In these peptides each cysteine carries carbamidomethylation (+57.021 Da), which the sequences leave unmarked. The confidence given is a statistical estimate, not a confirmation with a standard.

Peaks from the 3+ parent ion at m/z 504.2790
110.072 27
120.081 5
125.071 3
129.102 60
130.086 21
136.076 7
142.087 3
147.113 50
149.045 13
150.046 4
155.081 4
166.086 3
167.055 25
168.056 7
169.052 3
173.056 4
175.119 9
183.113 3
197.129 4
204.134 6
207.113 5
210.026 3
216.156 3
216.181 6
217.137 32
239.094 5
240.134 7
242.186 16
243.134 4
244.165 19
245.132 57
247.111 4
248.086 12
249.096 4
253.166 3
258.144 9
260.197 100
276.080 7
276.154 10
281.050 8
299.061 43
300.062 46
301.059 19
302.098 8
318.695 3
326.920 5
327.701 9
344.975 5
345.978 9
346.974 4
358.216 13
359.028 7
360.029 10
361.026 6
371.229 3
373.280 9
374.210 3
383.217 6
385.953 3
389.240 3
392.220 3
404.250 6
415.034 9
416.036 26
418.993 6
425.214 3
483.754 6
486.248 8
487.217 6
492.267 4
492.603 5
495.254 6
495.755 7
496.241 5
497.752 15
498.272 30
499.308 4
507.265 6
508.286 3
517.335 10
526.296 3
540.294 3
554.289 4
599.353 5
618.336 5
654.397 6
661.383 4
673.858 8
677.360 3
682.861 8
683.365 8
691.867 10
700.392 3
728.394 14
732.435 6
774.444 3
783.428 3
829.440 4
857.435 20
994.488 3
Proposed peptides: {"IRLDTEEHLKEK": "99%"}
Precursor error: +0.0 ppm
Explained intensity: 34%
Bond coverage: 8 of 11
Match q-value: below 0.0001
Precursor neutral mass: 1509.815 Da
Order not shown by the fragments: I1-D4
Fragment ions: imm(H) = 110.072, y1-H2O = 129.102, y1-NH3 = 130.086, y1 = 147.113, b2-NH3 = 253.166, y2-H2O = 258.144, y2 = 276.154, y5-H2O++ = 318.695, y5++ = 327.701, LKE internal = 371.229, y6-H2O++ = 383.217, y6++ = 392.220, y3 = 404.250, b8++ = 497.752, p-H2O+++ = 498.272, y8++ = 507.265, EHLK internal = 508.286, y4 = 517.335, b9++ = 554.289, b5 = 599.353, b10++ = 618.336, y5 = 654.397, b11-H2O++ = 673.858, b11++ = 682.861, b11++ isotope = 683.365, b6 = 728.394, y6 = 783.428, a7 = 829.440, b7 = 857.435, b8 = 994.488

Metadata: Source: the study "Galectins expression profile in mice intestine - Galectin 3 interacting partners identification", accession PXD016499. The sample comes from Mus musculus. Sample details: strain: C57BL/6; material: jejunum enterocytes. Peptides were produced with trypsin as the protease. Fragmentation: HCD.